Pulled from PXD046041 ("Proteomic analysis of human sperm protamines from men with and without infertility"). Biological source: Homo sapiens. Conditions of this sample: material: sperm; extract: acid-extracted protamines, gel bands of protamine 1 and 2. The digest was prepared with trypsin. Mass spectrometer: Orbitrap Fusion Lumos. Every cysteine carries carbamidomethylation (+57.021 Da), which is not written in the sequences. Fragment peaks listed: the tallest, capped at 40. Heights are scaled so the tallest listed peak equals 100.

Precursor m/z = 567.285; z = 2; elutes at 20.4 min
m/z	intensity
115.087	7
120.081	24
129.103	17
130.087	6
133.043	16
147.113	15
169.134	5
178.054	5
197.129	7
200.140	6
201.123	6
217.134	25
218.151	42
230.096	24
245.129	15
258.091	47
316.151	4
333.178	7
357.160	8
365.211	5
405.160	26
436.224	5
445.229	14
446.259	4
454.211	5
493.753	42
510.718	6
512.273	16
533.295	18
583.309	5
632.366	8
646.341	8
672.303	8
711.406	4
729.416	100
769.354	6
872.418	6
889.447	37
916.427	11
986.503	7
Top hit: FPCPVSLDAK
Probability correct: 99%
Lower-ranked matches: none
Modifications: only the fixed ones | Elemental formula: C51H80N12O15S | Theoretical neutral mass: 1132.5587 Da | Backbone bonds with an ion: 9 of 9 | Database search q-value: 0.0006 | Species: Homo sapiens | Residues whose order the peaks leave open: none
Peak labels:
115.087	7	unknown
120.081	24	immonium F
129.103	17	y_1-H2O
130.087	6	y_1-NH3
133.043	16	immonium C(cam)
147.113	15	y_1
169.134	5	PV-CO internal
178.054	5	unknown
197.129	7	PV internal
200.140	6	y_2-H2O
201.123	6	y_2-NH3
217.134	25	a_2
218.151	42	y_2
230.096	24	PC-CO internal
245.129	15	b_2
258.091	47	PC internal
316.151	4	y_3-NH3
333.178	7	y_3
357.160	8	CPV internal
365.211	5	y_7(2+)
405.160	26	b_3
436.224	5	y_8-H2O(2+)
445.229	14	y_8(2+)
446.259	4	y_4
454.211	5	PCPV internal
493.753	42	y_9(2+)
510.718	6	unknown
512.273	16	PVSLD internal
533.295	18	y_5
583.309	5	PVSLDA internal
632.366	8	y_6
646.341	8	unknown
672.303	8	unknown
711.406	4	y_7-H2O
729.416	100	y_7
769.354	6	unknown
872.418	6	y_8-NH3
889.447	37	y_8
916.427	11	b_8
986.503	7	y_9